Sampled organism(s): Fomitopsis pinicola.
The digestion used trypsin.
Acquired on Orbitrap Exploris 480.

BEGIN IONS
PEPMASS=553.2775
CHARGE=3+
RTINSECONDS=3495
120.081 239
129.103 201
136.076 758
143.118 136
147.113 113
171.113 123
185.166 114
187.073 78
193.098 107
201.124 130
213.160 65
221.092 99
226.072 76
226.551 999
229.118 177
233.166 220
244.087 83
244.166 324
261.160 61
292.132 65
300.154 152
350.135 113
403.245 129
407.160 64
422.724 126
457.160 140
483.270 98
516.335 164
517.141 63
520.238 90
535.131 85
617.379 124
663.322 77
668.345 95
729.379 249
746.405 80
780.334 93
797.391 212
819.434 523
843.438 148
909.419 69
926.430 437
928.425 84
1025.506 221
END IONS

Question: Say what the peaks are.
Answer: 129.10 -> y1-H2O | 136.08 -> immonium Y | 143.12 -> a2 | 147.11 -> y1 | 171.11 -> b2 | 201.12 -> y2-NH3 | 292.13 -> int GYA | 300.15 -> int ADL | 350.14 -> int YAD | 407.16 -> int GYAD | 483.27 -> y5 | 520.24 -> b5 | 668.35 -> y7 | 797.39 -> y8 | 843.44 -> b8-H2O | 909.42 -> y9-NH3 | 926.43 -> y9 | 1025.51 -> y10

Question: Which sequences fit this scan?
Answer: LGYADLVEEANHAGAK
Match confidence: almost certain

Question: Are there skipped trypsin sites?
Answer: Missed sites: 0.

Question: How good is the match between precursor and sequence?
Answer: The error is 0.0 ppm, given a calculated m/z of 553.2775.

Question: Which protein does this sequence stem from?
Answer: T-complex protein 1 subunit delta (DAEQUDRAFT_724274, A0A165RZ13, Daedalea quercina), residues 352 to 367; the same sequence is also encoded elsewhere (other genes: 1).

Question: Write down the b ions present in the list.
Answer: b2 and b5.